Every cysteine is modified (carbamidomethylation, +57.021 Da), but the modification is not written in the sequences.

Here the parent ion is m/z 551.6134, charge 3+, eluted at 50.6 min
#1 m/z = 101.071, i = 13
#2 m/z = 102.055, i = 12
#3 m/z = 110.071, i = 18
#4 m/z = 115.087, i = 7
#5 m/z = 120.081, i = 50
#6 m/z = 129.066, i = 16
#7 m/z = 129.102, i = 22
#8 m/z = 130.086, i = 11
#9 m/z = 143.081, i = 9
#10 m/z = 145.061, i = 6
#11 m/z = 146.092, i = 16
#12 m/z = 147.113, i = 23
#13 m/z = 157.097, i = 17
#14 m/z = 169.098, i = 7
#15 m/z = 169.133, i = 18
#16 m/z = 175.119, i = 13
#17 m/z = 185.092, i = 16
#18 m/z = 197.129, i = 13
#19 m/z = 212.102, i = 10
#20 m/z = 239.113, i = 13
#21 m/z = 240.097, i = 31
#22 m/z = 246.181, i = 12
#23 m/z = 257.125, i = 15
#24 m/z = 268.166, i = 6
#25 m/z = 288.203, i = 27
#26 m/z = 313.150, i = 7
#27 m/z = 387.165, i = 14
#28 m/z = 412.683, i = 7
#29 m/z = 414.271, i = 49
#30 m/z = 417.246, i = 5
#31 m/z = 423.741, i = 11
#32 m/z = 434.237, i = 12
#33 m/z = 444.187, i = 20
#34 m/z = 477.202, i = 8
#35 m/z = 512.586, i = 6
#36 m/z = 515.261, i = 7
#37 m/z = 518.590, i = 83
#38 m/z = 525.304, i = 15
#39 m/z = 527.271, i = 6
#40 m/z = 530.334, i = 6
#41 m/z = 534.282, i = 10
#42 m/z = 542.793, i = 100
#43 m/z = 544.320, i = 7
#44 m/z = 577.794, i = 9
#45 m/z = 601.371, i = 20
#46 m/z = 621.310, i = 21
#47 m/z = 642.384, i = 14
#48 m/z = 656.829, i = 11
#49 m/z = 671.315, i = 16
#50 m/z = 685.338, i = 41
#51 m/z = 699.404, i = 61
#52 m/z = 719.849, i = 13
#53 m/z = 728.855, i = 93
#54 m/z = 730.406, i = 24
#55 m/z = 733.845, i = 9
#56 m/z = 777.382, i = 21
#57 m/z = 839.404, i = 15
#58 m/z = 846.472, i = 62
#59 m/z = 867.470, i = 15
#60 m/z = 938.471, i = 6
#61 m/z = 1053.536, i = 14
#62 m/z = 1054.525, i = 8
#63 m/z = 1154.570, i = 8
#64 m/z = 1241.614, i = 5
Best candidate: VPSGASTGEHEALELR
Confidence in the match: high
Other possibilities: none close
Chemical formula: C69H113N21O26
Calculated monoisotopic mass: 1651.8166 Da
Share of listed intensity explained: 41%
Cleavages seen: 14 of 15
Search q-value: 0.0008
Matched peaks:
#1 m/z = 101.071, i = 13, annotation = n/a
#2 m/z = 102.055, i = 12, annotation = imm E
#3 m/z = 110.071, i = 18, annotation = imm H
#4 m/z = 115.087, i = 7, annotation = n/a
#5 m/z = 120.081, i = 50, annotation = n/a
#6 m/z = 129.066, i = 16, annotation = n/a
#7 m/z = 129.102, i = 22, annotation = n/a
#8 m/z = 130.086, i = 11, annotation = n/a
#9 m/z = 143.081, i = 9, annotation = n/a
#10 m/z = 145.061, i = 6, annotation = n/a
#11 m/z = 146.092, i = 16, annotation = n/a
#12 m/z = 147.113, i = 23, annotation = n/a
#13 m/z = 157.097, i = 17, annotation = n/a
#14 m/z = 169.098, i = 7, annotation = n/a
#15 m/z = 169.133, i = 18, annotation = a2
#16 m/z = 175.119, i = 13, annotation = y1
#17 m/z = 185.092, i = 16, annotation = n/a
#18 m/z = 197.129, i = 13, annotation = b2
#19 m/z = 212.102, i = 10, annotation = n/a
#20 m/z = 239.113, i = 13, annotation = n/a
#21 m/z = 240.097, i = 31, annotation = n/a
#22 m/z = 246.181, i = 12, annotation = n/a
#23 m/z = 257.125, i = 15, annotation = n/a
#24 m/z = 268.166, i = 6, annotation = n/a
#25 m/z = 288.203, i = 27, annotation = y2
#26 m/z = 313.150, i = 7, annotation = internal-PSGA
#27 m/z = 387.165, i = 14, annotation = n/a
#28 m/z = 412.683, i = 7, annotation = n/a
#29 m/z = 414.271, i = 49, annotation = n/a
#30 m/z = 417.246, i = 5, annotation = y3
#31 m/z = 423.741, i = 11, annotation = n/a
#32 m/z = 434.237, i = 12, annotation = y7 2+
#33 m/z = 444.187, i = 20, annotation = n/a
#34 m/z = 477.202, i = 8, annotation = n/a
#35 m/z = 512.586, i = 6, annotation = n/a
#36 m/z = 515.261, i = 7, annotation = n/a
#37 m/z = 518.590, i = 83, annotation = y15 3+
#38 m/z = 525.304, i = 15, annotation = n/a
#39 m/z = 527.271, i = 6, annotation = y9 2+
#40 m/z = 530.334, i = 6, annotation = y4
#41 m/z = 534.282, i = 10, annotation = n/a
#42 m/z = 542.793, i = 100, annotation = n/a
#43 m/z = 544.320, i = 7, annotation = n/a
#44 m/z = 577.794, i = 9, annotation = y10 2+
#45 m/z = 601.371, i = 20, annotation = y5
#46 m/z = 621.310, i = 21, annotation = y11 2+
#47 m/z = 642.384, i = 14, annotation = n/a
#48 m/z = 656.829, i = 11, annotation = y12 2+
#49 m/z = 671.315, i = 16, annotation = n/a
#50 m/z = 685.338, i = 41, annotation = y13 2+
#51 m/z = 699.404, i = 61, annotation = n/a
#52 m/z = 719.849, i = 13, annotation = y14-H2O 2+
#53 m/z = 728.855, i = 93, annotation = y14 2+
#54 m/z = 730.406, i = 24, annotation = y6
#55 m/z = 733.845, i = 9, annotation = n/a
#56 m/z = 777.382, i = 21, annotation = y15 2+
#57 m/z = 839.404, i = 15, annotation = n/a
#58 m/z = 846.472, i = 62, annotation = n/a
#59 m/z = 867.470, i = 15, annotation = y7
#60 m/z = 938.471, i = 6, annotation = n/a
#61 m/z = 1053.536, i = 14, annotation = y9
#62 m/z = 1054.525, i = 8, annotation = n/a
#63 m/z = 1154.570, i = 8, annotation = y10
#64 m/z = 1241.614, i = 5, annotation = y11

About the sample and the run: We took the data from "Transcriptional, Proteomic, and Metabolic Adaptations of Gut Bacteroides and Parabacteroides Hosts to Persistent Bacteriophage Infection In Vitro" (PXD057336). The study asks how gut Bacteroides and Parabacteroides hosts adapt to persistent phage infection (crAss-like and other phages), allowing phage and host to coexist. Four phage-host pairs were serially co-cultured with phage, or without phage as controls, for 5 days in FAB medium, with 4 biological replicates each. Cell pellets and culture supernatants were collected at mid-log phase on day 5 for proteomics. Digest: trypsin. Spectra were acquired by HCD fragmentation; the instrument was Orbitrap Exploris 480.